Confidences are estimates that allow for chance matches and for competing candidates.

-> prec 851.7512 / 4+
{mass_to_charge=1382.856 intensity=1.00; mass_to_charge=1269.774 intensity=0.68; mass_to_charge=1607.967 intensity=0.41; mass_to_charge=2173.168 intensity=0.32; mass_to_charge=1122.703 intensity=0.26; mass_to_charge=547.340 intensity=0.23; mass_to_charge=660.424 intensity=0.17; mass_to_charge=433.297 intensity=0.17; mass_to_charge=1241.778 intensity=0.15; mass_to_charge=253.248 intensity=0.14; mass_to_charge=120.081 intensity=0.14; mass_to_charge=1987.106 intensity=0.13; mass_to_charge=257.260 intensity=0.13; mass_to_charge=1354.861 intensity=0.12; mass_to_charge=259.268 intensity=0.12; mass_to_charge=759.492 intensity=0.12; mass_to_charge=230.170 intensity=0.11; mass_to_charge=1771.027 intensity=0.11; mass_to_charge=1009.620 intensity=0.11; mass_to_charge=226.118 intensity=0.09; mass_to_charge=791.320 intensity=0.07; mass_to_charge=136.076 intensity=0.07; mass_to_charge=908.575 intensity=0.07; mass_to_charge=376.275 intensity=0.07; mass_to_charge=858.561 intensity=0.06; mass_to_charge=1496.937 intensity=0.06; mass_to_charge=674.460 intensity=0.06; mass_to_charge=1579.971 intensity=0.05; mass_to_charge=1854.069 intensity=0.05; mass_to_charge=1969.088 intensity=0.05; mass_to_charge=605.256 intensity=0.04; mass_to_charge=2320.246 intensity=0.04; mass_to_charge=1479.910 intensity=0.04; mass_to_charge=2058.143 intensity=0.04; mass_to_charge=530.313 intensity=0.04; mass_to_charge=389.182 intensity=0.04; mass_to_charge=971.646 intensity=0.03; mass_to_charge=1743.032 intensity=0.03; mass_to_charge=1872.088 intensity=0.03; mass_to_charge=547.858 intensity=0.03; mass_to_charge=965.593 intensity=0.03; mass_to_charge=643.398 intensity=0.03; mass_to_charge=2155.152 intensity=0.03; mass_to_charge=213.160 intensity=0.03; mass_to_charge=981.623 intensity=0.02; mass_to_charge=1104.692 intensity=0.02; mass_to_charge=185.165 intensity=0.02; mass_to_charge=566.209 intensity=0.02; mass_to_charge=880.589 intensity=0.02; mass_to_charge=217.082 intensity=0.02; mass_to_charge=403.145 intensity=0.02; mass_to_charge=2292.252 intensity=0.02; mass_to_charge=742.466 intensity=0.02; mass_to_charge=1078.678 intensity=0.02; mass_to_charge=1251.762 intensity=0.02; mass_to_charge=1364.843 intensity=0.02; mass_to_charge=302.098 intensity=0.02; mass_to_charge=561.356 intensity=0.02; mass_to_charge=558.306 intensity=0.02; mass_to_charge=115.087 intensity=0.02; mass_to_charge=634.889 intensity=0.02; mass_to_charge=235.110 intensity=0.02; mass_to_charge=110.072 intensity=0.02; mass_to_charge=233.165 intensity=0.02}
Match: [TMT6plex]-SK[TMT6plex]PHTLFLPQYTDADFILVVLNGK[TMT6plex]
Match probability: 0.99
Close rivals: none
Mass error: +6.8 ppm | Backbone bonds with an ion: 21 of 23 | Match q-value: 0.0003 | Protein's organism: Pisum sativum | Order taken from the database: S1-K2, P3-H4
Marked peaks:
{mass_to_charge=1382.856 intensity=1.00 assignment=b8; mass_to_charge=1269.774 intensity=0.68 assignment=b7; mass_to_charge=1607.967 intensity=0.41 assignment=b10; mass_to_charge=2173.168 intensity=0.32 assignment=b15; mass_to_charge=1122.703 intensity=0.26 assignment=b6; mass_to_charge=547.340 intensity=0.23 assignment=y3; mass_to_charge=660.424 intensity=0.17 assignment=y4; mass_to_charge=433.297 intensity=0.17 assignment=y2; mass_to_charge=1241.778 intensity=0.15 assignment=a7; mass_to_charge=253.248 intensity=0.14 assignment=?; mass_to_charge=120.081 intensity=0.14 assignment=immonium F; mass_to_charge=1987.106 intensity=0.13 assignment=b13; mass_to_charge=257.260 intensity=0.13 assignment=?; mass_to_charge=1354.861 intensity=0.12 assignment=a8; mass_to_charge=259.268 intensity=0.12 assignment=?; mass_to_charge=759.492 intensity=0.12 assignment=y5; mass_to_charge=230.170 intensity=0.11 assignment=whole tag; mass_to_charge=1771.027 intensity=0.11 assignment=b11; mass_to_charge=1009.620 intensity=0.11 assignment=b5; mass_to_charge=226.118 intensity=0.09 assignment=internal-PQ; mass_to_charge=791.320 intensity=0.07 assignment=?; mass_to_charge=136.076 intensity=0.07 assignment=immonium Y; mass_to_charge=908.575 intensity=0.07 assignment=b4; mass_to_charge=376.275 intensity=0.07 assignment=y1; mass_to_charge=858.561 intensity=0.06 assignment=y6; mass_to_charge=1496.937 intensity=0.06 assignment=?; mass_to_charge=674.460 intensity=0.06 assignment=b2; mass_to_charge=1579.971 intensity=0.05 assignment=a10; mass_to_charge=1854.069 intensity=0.05 assignment=b12-H2O; mass_to_charge=1969.088 intensity=0.05 assignment=b13-H2O; mass_to_charge=605.256 intensity=0.04 assignment=internal-PQYTD; mass_to_charge=2320.246 intensity=0.04 assignment=b16; mass_to_charge=1479.910 intensity=0.04 assignment=b9; mass_to_charge=2058.143 intensity=0.04 assignment=b14; mass_to_charge=530.313 intensity=0.04 assignment=y3-NH3; mass_to_charge=389.182 intensity=0.04 assignment=internal-PQY; mass_to_charge=971.646 intensity=0.03 assignment=y7; mass_to_charge=1743.032 intensity=0.03 assignment=a11; mass_to_charge=1872.088 intensity=0.03 assignment=b12; mass_to_charge=547.858 intensity=0.03 assignment=?; mass_to_charge=965.593 intensity=0.03 assignment=?; mass_to_charge=643.398 intensity=0.03 assignment=y4-NH3; mass_to_charge=2155.152 intensity=0.03 assignment=b15-H2O; mass_to_charge=213.160 intensity=0.03 assignment=internal-LV; mass_to_charge=981.623 intensity=0.02 assignment=a5; mass_to_charge=1104.692 intensity=0.02 assignment=b6-H2O; mass_to_charge=185.165 intensity=0.02 assignment=internal-LV-CO; mass_to_charge=566.209 intensity=0.02 assignment=?; mass_to_charge=880.589 intensity=0.02 assignment=?; mass_to_charge=217.082 intensity=0.02 assignment=internal-TD; mass_to_charge=403.145 intensity=0.02 assignment=internal-TDAD; mass_to_charge=2292.252 intensity=0.02 assignment=a16; mass_to_charge=742.466 intensity=0.02 assignment=y5-NH3; mass_to_charge=1078.678 intensity=0.02 assignment=?; mass_to_charge=1251.762 intensity=0.02 assignment=b7-H2O; mass_to_charge=1364.843 intensity=0.02 assignment=b8-H2O; mass_to_charge=302.098 intensity=0.02 assignment=internal-DAD; mass_to_charge=561.356 intensity=0.02 assignment=?; mass_to_charge=558.306 intensity=0.02 assignment=?; mass_to_charge=115.087 intensity=0.02 assignment=?; mass_to_charge=634.889 intensity=0.02 assignment=?; mass_to_charge=235.110 intensity=0.02 assignment=?; mass_to_charge=110.072 intensity=0.02 assignment=immonium H; mass_to_charge=233.165 intensity=0.02 assignment=?}

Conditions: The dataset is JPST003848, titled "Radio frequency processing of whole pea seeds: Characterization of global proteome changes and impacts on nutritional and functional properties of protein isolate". Sample from Lathyrus oleraceus subsp. oleraceus. Recorded for this sample: material: seed protein isolate. The protein sample was treated with trypsin for digestion. The instrument was Q Exactive.